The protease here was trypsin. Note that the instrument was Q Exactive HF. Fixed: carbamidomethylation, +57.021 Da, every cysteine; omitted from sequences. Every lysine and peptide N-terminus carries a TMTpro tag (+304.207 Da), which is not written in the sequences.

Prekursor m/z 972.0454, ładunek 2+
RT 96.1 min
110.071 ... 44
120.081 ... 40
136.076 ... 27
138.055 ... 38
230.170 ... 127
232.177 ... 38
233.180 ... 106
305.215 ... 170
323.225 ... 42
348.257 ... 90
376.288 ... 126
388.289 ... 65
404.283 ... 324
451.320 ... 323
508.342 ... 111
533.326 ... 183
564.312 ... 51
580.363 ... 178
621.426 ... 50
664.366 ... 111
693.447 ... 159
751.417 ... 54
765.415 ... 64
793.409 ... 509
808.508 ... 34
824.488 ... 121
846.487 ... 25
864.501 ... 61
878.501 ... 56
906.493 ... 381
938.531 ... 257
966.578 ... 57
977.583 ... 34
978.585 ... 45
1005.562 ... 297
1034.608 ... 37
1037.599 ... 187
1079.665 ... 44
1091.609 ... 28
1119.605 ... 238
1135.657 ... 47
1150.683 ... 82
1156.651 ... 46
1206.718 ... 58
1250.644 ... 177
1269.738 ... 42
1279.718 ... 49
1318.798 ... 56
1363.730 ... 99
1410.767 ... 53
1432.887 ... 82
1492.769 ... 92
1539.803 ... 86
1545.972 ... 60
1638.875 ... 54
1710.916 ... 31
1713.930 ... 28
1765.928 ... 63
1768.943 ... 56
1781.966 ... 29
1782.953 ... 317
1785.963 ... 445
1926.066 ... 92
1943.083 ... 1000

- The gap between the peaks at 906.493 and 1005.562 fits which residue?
  Between the peaks lies a gap of 99.069, matching valine (V), for which the residue mass is 99.068.

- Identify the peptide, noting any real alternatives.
  VEMEIVNMLEK
Match probability: 99%

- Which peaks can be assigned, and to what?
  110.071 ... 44 [unknown]
120.081 ... 40 [unknown]
136.076 ... 27 [unknown]
138.055 ... 38 [unknown]
230.170 ... 127 [unknown]
232.177 ... 38 [unknown]
233.180 ... 106 [unknown]
305.215 ... 170 [cleaved tag]
323.225 ... 42 [unknown]
348.257 ... 90 [unknown]
376.288 ... 126 [a1]
388.289 ... 65 [unknown]
404.283 ... 324 [b1]
451.320 ... 323 [y1]
508.342 ... 111 [unknown]
533.326 ... 183 [b2]
564.312 ... 51 [unknown]
580.363 ... 178 [y2]
621.426 ... 50 [unknown]
664.366 ... 111 [b3]
693.447 ... 159 [y3]
751.417 ... 54 [unknown]
765.415 ... 64 [a4]
793.409 ... 509 [b4]
808.508 ... 34 [unknown]
824.488 ... 121 [y4]
846.487 ... 25 [unknown]
864.501 ... 61 [unknown]
878.501 ... 56 [a5]
906.493 ... 381 [b5]
938.531 ... 257 [y5]
966.578 ... 57 [unknown]
977.583 ... 34 [unknown]
978.585 ... 45 [unknown]
1005.562 ... 297 [b6]
1034.608 ... 37 [unknown]
1037.599 ... 187 [y6]
1079.665 ... 44 [unknown]
1091.609 ... 28 [a7]
1119.605 ... 238 [b7]
1135.657 ... 47 [unknown]
1150.683 ... 82 [y7]
1156.651 ... 46 [unknown]
1206.718 ... 58 [unknown]
1250.644 ... 177 [b8]
1269.738 ... 42 [unknown]
1279.718 ... 49 [y8]
1318.798 ... 56 [unknown]
1363.730 ... 99 [b9]
1410.767 ... 53 [y9]
1432.887 ... 82 [unknown]
1492.769 ... 92 [b10]
1539.803 ... 86 [y10]
1545.972 ... 60 [unknown]
1638.875 ... 54 [unknown]
1710.916 ... 31 [unknown]
1713.930 ... 28 [unknown]
1765.928 ... 63 [unknown]
1768.943 ... 56 [unknown]
1781.966 ... 29 [unknown]
1782.953 ... 317 [unknown]
1785.963 ... 445 [unknown]
1926.066 ... 92 [unknown]
1943.083 ... 1000 [precursor]

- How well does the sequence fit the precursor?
  The deviation from the calculated m/z of 972.0455 is -0.1 ppm.

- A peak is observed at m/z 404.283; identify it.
  mz=404.283; ion=b1; description=the first residue (V), charge 1+